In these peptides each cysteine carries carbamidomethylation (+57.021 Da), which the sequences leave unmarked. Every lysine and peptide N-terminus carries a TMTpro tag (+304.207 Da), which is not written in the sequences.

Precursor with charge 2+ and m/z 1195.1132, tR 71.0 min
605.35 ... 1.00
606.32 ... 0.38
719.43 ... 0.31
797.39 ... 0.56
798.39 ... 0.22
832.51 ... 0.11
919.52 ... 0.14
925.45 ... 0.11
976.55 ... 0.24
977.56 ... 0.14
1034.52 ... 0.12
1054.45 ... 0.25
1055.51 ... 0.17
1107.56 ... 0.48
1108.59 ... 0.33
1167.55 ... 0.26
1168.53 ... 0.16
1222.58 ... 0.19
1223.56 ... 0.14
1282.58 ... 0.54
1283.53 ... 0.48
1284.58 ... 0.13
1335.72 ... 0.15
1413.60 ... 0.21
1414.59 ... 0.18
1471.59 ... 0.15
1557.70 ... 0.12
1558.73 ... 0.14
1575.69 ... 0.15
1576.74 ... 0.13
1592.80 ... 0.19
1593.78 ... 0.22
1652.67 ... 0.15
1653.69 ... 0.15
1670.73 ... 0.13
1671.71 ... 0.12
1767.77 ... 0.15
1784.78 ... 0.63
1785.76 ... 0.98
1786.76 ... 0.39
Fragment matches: 605.35 is y3, 606.32 is y3 M+1, 719.43 is y4, 797.39 is b4, 798.39 is b4 M+1, 832.51 is y5, 919.52 is y6, 925.45 is b5, 976.55 is y7, 977.56 is y7 M+1, 1054.45 is b6, 1055.51 is b6 M+1, 1107.56 is y8, 1108.59 is y8 M+1, 1167.55 is b7, 1168.53 is b7 M+1, 1222.58 is y9, 1223.56 is y9 M+1, 1282.58 is b8, 1283.53 is b8 M+1, 1335.72 is y10, 1413.60 is b9, 1414.59 is b9 M+1, 1557.70 is b11, 1558.73 is b11 M+1, 1575.69 is y12-NH3, 1576.74 is y12-NH3 M+1, 1592.80 is y12, 1593.78 is y12 M+1, 1652.67 is b12-H2O, 1670.73 is b12, 1671.71 is b12 M+1, 1767.77 is b13-NH3, 1784.78 is b13
Plausible peptides:
1. TEFDQEIDMGSLNPGK, probability 0.99
Elemental formula: C91[13C]14H167N21[15N]4O35S
Theoretical neutral mass: 2388.2128 Da
Error: -0.4 ppm
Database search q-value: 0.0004
Observed mass: 2388.212 Da
Order not fixed by the main ion series: T1-D4, P14-K16

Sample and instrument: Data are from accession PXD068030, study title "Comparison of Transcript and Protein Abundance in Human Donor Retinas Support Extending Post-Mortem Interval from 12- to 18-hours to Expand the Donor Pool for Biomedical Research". The sample was sourced from Homo sapiens. The sample: material: retina (macular punch inferior to fovea); mixed in multiplex: post-mortem interval 12 h and 18 h, 7 donors; fraction: high pH fraction 22% acetonitrile. Digestion: trypsin. Spectra were recorded on Orbitrap Eclipse using CID fragmentation. Fragment tolerance: 0.5 m/z.